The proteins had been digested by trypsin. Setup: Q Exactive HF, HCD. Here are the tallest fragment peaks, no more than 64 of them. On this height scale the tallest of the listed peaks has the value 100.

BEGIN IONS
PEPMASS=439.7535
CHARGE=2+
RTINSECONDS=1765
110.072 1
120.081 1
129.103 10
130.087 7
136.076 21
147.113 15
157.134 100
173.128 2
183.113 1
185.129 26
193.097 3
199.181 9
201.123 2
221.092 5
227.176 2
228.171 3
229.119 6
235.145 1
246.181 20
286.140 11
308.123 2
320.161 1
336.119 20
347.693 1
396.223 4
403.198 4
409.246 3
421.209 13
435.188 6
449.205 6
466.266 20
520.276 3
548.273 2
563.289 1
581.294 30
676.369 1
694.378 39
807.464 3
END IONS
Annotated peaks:
mz,ion
147.113,y1 +K
246.181,y2 +V
409.246,y3 +Y
466.266,y4 +G
581.294,y5 +D
694.378,y6 +I
347.693,y6²⁺
807.464,y7 +L
185.129,b2 +AL
129.103,y1-H2O
130.087,y1-NH3
228.171,y2-H2O
563.289,y5-H2O
676.369,y6-H2O
157.134,a2
193.097,internal GY-CO
199.181,internal LI-CO
201.123,internal ID-CO
221.092,internal GY
227.176,internal LI
229.119,internal ID
286.140,internal IDG
320.161,internal GYV
336.119,internal DGY
435.188,internal DGYV
449.205,internal IDGY
136.076,immonium Y
Shortlist:
  ALIDGYVK 99%
Calculated monoisotopic mass: 877.4909 Da; Explained intensity: 92%; Backbone bonds with an ion: 7 of 7; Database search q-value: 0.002; Peptide ends: one end was not made by the enzyme